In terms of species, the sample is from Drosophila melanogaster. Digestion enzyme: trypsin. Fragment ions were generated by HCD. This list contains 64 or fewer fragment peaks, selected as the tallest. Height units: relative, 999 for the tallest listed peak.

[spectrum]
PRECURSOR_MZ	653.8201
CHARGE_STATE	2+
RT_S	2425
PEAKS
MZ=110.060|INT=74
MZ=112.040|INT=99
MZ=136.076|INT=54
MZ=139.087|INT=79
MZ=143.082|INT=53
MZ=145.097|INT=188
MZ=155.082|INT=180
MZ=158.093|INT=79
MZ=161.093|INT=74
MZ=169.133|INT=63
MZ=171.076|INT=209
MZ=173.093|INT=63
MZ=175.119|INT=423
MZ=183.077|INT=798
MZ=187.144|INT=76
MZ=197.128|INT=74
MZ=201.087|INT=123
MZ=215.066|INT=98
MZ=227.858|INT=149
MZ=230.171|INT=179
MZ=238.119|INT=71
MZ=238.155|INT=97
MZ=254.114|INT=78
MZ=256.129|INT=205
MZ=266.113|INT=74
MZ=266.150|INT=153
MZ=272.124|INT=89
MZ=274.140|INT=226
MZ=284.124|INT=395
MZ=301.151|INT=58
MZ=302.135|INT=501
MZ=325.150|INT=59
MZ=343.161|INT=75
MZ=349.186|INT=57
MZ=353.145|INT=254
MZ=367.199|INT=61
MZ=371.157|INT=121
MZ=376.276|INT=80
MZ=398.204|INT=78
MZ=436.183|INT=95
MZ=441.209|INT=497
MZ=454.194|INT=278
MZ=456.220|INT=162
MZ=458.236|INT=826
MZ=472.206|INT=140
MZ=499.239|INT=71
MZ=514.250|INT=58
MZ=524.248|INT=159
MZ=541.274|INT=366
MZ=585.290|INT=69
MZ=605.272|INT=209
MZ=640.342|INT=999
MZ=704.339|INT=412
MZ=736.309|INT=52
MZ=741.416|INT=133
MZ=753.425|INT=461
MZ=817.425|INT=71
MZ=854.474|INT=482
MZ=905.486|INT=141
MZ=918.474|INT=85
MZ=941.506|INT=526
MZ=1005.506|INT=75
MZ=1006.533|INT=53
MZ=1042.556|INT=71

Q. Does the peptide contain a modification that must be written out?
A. The answer is yes: acetylation on the N-terminus and oxidation on M8.

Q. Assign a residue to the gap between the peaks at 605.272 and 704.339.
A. Difference 99.067, in line with valine (V) (residue mass 99.068).

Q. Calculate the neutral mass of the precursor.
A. It comes to 1305.626 Da, via (m/z − 1.00728) × 2.

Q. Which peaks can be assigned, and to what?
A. 175.119 -> y1, 458.236 -> y4, 605.272 -> y5, 704.339 -> y6, 817.425 -> y7, 918.474 -> y8, 1005.506 -> y9, 201.087 -> b2, 302.135 -> b3, 158.093 -> y1-NH3, 441.209 -> y4-NH3, 541.274 -> y5-CH4SO, 640.342 -> y6-CH4SO, 753.425 -> y7-CH4SO, 854.474 -> y8-CH4SO, 941.506 -> y9-CH4SO, 1042.556 -> y10-CH4SO, 183.077 -> b2-H2O, 284.124 -> b3-H2O, 371.157 -> b4-H2O, 472.206 -> b5-H2O, 585.290 -> b6-H2O, 173.093 -> a2, 274.140 -> a3, 155.082 -> int PG

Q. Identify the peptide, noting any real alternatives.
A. (ac)-SATSTIVM(ox)PGER (confidence 99%)